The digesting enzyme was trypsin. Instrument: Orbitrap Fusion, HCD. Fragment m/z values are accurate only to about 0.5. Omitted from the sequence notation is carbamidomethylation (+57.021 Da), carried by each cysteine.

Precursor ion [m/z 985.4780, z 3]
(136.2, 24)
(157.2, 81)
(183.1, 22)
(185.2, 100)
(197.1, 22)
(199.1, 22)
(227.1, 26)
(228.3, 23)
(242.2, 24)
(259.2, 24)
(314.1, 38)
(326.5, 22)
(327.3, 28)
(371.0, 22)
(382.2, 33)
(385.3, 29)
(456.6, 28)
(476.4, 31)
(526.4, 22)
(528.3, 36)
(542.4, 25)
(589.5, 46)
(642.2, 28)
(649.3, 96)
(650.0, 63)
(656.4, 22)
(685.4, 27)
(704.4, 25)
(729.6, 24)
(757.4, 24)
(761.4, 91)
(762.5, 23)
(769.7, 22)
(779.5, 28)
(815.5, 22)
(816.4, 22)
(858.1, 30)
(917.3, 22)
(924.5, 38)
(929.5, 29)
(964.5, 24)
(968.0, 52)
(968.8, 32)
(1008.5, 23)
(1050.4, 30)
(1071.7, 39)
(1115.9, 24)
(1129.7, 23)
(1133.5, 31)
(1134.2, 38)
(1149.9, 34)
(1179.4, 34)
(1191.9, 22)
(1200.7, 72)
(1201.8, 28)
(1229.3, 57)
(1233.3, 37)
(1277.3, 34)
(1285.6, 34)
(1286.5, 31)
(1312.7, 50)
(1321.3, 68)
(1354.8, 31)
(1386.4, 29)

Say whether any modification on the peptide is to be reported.
Negative.

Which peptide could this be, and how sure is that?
{"LAEAGLTSYNHNLDTGPEFYGDIISTR": "99%"}

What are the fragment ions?
185.2 b2 | 761.4 y7 | 157.2 a2 or y1-H2O | 1200.7 y10 | 1321.3 y24 2+ | 968.0 y17 2+ | 589.5 y5 | 1071.7 y9 | 924.5 y8 | 1285.6 y23 2+ | 1354.8 y12 | 476.4 y4 | 385.3 b4 | 1201.8 y10 iso1 | 704.4 y6 | 259.2 y2-NH3 | 136.2 immonium Y | 762.5 y7 iso1 | 656.4 b7

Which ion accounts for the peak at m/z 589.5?
m/z 589.5 is labelled y5, which refers to the last 5 residues (IISTR), charge 1+.

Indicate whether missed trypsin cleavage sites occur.
None.

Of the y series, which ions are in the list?
y4, y5, y6, y7, y8, y9, y10, y12, y17, y23 and y24.